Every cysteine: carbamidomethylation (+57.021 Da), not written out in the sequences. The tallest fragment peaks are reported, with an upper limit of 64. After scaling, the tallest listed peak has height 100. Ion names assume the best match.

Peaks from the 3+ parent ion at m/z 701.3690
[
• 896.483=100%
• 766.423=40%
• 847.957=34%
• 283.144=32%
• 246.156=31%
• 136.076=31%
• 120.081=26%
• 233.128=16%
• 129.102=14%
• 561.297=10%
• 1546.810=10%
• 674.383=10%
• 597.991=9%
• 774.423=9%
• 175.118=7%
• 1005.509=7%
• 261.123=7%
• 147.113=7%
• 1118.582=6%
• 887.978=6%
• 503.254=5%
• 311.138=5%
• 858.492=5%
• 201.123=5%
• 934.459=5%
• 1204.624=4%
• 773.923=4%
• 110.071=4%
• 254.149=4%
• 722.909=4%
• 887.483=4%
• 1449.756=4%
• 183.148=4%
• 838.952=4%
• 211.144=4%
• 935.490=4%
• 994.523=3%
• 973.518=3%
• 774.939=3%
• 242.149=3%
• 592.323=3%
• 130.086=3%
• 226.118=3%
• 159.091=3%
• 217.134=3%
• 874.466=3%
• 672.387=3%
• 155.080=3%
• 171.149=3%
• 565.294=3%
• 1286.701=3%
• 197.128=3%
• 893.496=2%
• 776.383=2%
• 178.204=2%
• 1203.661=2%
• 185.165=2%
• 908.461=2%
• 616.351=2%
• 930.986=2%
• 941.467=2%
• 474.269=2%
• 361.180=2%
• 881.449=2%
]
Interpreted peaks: 175.12 = y1 +R; 246.16 = y2 +A; 361.18 = y3 +D; 474.27 = y4 +L; 561.30 = y5 +S; 674.38 = y6 +L; 973.52 = y9 +DAI; 672.39 = y12^2+ +IRT; 722.91 = y13^2+ +T; 766.42 = y14^2+ +S; 847.96 = y15^2+ +Y; 896.48 = y16^2+ +P; 597.99 = y16^3+; 311.14 = b2 +FY; 565.29 = b9^2+; 838.95 = y15-H2O^2+; 887.48 = y16-H2O^2+; 887.98 = y16-NH3^2+; 283.14 = a2; 201.12 = internal LS; 233.13 = internal YP-CO; 261.12 = internal YP; 120.08 = imm F; 136.08 = imm Y
Plausible peptides:
1) FYPYSTIRTDAILSLDAR: high
Elemental formula: C96H148N24O29
Theoretical neutral mass: 2101.0844 Da
Matched intensity: 71%
Backbone bonds with an ion: 12 of 17
Neutral mass: 2101.085 Da

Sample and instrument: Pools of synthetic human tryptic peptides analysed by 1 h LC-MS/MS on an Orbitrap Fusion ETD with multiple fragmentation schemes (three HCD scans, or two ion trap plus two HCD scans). The experiment used HCD for fragmentation. These are synthetic peptides, not a digest.